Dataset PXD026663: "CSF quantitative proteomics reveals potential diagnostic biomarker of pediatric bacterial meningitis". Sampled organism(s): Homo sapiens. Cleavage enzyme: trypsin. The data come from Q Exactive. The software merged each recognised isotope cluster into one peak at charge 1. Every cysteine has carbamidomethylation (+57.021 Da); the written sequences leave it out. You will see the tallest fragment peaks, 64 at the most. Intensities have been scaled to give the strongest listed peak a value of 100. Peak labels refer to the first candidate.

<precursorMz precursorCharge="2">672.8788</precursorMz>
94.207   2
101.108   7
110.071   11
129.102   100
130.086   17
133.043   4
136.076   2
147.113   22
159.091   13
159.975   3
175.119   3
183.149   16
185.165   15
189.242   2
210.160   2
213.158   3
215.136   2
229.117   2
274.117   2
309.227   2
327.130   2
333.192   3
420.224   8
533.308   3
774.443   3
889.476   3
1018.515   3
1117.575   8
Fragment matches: 147.113 (y1), 333.192 (y2), 420.224 (y3), 533.308 (y4), 774.443 (y7), 889.476 (y8), 1018.515 (y9), 1117.575 (y10), 129.102 (y1-H2O), 130.086 (y1-NH3), 210.160 (b2-H2O), 309.227 (b3-H2O), 101.108 (a1), 159.091 (immonium W)
Interpretation: KVVEN(deam)GALLSWK, probability 0.98
Modifications: deamidation on N5
Elemental formula: C62H101N15O18
Calculated mass: 1343.7449 Da
Backbone bonds with an ion: 8 of 11
Protein match: Dystroglycan 1 (DAG1, Q14118)
Residues: 250-261
Protein's organism: Homo sapiens